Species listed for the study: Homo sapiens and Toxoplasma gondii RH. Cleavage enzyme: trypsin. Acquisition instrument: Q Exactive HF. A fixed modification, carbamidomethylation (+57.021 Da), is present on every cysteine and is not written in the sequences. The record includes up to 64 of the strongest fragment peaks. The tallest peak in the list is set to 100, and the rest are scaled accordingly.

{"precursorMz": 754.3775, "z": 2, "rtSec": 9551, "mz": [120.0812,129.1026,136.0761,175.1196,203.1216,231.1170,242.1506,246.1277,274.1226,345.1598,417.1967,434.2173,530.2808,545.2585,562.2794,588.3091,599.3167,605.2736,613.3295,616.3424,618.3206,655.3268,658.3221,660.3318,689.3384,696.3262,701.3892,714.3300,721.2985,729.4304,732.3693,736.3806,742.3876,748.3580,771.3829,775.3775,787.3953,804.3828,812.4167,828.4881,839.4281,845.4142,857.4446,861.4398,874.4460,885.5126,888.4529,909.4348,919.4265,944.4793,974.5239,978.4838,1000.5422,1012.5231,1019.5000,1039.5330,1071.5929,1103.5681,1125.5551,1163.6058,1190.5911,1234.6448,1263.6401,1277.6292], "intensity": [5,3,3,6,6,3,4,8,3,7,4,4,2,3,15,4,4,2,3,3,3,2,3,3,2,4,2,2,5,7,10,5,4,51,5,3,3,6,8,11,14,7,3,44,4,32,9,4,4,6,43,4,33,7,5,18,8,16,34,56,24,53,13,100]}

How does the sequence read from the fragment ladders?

The precursor sits at m/z 754.3775 with charge 2+, so the neutral mass is 1506.740 Da.

Here is the y series, read from the C-terminus and starting from water plus a proton (19.018):
y1 175.1196: +156.1018 = R
y3 434.2173: +259.0977 = possibly C(+57.02) + V, or M + Q
y4 562.2794: +128.0621 = Q
y5 748.3580: +186.0786 = W
y6 861.4398: +113.0818 = L/I
y7 974.5239: +113.0841 = L/I
y8 1103.5681: +129.0442 = E
y9 1190.5911: +87.0230 = S
y10 1277.6292: +87.0381 = S
Spacing between the final y ion and MH+: 230.12 = possibly M + V

Partial sequence: (230.12 Da)SSELLWQ(259.0977 Da)R. I and L are not distinguished.

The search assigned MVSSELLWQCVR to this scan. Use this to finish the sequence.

230.12: MV, 230.109 by calculation
259.0977: C(cam)V, 259.099 by calculation
The peptide's calculated mass is 1506.732 Da.

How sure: very high, 99%
Annotation:
y1: 175.1196
a2: 203.1216
b2: 231.1170
y3-NH3: 417.1967
y3: 434.2173
y4-NH3: 545.2585
y4: 562.2794
b7-H2O: 742.3876
y5: 748.3580
y6: 861.4398
y7: 974.5239
y8: 1103.5681
y9: 1190.5911
y10: 1277.6292